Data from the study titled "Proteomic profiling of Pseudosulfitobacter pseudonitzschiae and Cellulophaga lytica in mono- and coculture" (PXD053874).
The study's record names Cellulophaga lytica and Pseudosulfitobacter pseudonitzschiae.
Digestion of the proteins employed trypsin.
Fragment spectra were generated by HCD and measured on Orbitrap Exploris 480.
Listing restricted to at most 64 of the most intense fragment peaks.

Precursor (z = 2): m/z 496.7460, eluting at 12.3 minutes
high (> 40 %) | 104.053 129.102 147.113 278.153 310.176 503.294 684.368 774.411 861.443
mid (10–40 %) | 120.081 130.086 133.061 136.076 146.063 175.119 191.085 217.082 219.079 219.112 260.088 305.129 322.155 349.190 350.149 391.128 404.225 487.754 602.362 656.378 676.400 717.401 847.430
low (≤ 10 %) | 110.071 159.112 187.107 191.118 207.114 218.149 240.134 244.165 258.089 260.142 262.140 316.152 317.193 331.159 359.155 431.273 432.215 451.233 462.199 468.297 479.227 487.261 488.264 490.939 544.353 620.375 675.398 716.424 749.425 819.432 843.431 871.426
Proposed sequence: MSGDVVSAAR
How sure: high
Formula: C39H69N13O15S
Calculated mass: 991.4757 Da
Explained intensity: 43%
Protein match: Multifunctional fusion protein (secD, F0RGC4)
Protein's organism: Cellulophaga lytica
Assignments: 104.053 is M immonium; 159.112 is internal VS-CO; 175.119 is y1; 187.107 is internal VS; 191.085 is a2; 219.079 is b2; 258.089 is b3-H2O; 260.088 is internal SGD; 317.193 is y3; 359.155 is internal SGDV; 391.128 is b4; 404.225 is y4; 503.294 is y5; 602.362 is y6; 774.411 is y8; 843.431 is y9-H2O; 861.443 is y9